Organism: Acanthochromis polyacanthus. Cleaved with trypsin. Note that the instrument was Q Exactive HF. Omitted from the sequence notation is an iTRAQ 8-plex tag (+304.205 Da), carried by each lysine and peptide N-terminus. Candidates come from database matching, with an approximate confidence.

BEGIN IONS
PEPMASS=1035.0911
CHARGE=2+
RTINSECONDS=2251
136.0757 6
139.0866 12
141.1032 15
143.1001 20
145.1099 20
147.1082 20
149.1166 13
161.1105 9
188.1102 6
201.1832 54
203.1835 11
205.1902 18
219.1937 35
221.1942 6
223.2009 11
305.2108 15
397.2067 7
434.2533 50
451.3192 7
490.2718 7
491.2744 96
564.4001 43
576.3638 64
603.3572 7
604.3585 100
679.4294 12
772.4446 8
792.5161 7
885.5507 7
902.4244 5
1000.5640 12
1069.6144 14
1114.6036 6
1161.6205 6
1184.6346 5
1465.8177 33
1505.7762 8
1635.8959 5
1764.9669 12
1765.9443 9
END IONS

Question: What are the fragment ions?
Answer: imm Y = 136.08, tag ion = 305.21, int. PALD = 397.21, b1+ = 434.25, b2+ = 491.27, y2+ = 564.40, a3+ = 576.36, b3+ = 604.36, y3+ = 679.43, b5+ = 772.44, y4+ = 792.52, b7+ = 1000.56, y6+ = 1069.61, b8+ = 1114.60, y7+ = 1184.63, y10+ = 1465.82, b11+ = 1505.78, y12+ = 1635.90

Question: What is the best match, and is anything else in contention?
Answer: EGIPALDNYLDKL
Probability correct: 99%

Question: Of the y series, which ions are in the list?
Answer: y2, y3, y4, y6, y7, y10 and y12.

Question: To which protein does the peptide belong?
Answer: Eukaryotic translation elongation factor 2b (A0A3Q1GSM5), residues 847 to 859; it is shared, with other genes numbering 1.

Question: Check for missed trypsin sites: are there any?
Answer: The chain stayed uncut after K12, which makes 1.